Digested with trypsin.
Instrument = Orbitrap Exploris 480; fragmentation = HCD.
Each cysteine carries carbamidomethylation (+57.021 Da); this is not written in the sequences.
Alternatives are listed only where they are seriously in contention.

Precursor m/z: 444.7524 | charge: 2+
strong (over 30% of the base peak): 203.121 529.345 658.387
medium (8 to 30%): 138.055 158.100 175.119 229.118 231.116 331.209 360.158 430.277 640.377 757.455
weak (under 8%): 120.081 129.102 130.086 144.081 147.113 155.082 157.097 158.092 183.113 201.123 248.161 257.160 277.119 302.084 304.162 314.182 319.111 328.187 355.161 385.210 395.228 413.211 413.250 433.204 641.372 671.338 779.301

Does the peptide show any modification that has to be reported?
No, none.

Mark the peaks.
  129.102 internal VG-CO
  157.097 internal VG
  158.092 y1-NH3
  175.119 y1
  201.123 internal VE-CO
  203.121 a2
  229.118 internal VE
  231.116 b2
  257.160 y2-NH3
  314.182 y3-NH3
  328.187 internal VEV
  331.209 y3
  360.158 b3
  385.210 internal EVVG
  413.250 y4-NH3
  430.277 y4
  529.345 y5
  640.377 y6-H2O
  658.387 y6
  757.455 y7

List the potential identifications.
MVEVVGVR
Chance of being right: 0.99

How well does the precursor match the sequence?
m/z (calc) = 444.7522; error = +0.4 ppm.

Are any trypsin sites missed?
No.